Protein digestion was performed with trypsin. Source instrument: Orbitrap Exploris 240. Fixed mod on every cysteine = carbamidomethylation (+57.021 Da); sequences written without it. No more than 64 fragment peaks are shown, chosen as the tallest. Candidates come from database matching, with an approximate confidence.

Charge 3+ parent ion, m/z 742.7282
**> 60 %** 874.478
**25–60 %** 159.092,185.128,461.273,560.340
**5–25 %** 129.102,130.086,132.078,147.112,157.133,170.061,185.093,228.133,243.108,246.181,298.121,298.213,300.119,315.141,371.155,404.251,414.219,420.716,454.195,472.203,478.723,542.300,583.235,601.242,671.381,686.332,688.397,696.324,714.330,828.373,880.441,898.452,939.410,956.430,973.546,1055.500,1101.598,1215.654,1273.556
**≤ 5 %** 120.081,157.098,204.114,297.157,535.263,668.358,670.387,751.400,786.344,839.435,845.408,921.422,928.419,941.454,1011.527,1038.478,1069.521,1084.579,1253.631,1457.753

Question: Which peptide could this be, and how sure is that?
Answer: LALPSDATELNQVWQVGSAVK (0.99)

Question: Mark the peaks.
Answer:
147.112 → y1
246.181 → y2
404.251 → y4
461.273 → y5
560.340 → y6
688.397 → y7
874.478 → y8
973.546 → y9
1101.598 → y10
1215.654 → y11
185.128 → b2
298.213 → b3
668.358 → b7
898.452 → b9
1011.527 → b10
1253.631 → b12
129.102 → y1-H2O
130.086 → y1-NH3
670.387 → y7-H2O
1084.579 → y10-NH3
542.300 → y10-H2O^2
751.400 → b8-H2O
880.441 → b9-H2O
157.133 → a2
157.098 → int. VG
185.093 → int. PS
228.133 → int. LN
243.108 → int. NQ
300.119 → int. PSD
371.155 → int. PSDA
472.203 → int. PSDAT
601.242 → int. PSDATE
159.092 → W immonium

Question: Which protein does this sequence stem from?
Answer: Cytochrome b561 and DOMON domain-containing At3g25290-like (OLEA9_A029057, A0A8S0QED5), residues 208 to 228.